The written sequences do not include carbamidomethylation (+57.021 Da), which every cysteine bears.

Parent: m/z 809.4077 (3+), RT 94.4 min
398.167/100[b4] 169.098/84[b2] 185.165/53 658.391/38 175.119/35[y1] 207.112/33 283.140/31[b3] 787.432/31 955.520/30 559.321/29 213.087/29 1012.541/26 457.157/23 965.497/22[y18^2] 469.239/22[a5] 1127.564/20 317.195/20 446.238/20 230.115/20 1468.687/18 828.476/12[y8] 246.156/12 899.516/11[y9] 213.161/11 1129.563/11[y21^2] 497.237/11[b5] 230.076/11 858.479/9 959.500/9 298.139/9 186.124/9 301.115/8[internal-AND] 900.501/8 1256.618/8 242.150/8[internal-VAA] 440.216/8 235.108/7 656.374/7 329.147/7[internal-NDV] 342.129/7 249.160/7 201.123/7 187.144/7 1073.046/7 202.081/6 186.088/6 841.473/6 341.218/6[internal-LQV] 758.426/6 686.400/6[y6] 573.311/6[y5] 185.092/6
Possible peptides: {"PANDVMADETDRIVAAALQVNGR": "90%"}
Modified residues: none
Molecular formula: C100H168N32O36S
Calculated monoisotopic mass: 2425.2020 Da
Mass error: -0.3 ppm
Bonds covered: 9 of 22
Order taken from the database: P1-A2, M6-V14, Q19-G22

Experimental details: This one is from Microbacterium sp. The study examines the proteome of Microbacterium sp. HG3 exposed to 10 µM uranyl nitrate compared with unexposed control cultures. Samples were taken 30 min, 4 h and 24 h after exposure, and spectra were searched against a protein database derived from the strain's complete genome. Recorded for this sample: strain: HG3. Enzyme used for proteolysis: trypsin. Recorded on Q Exactive HF.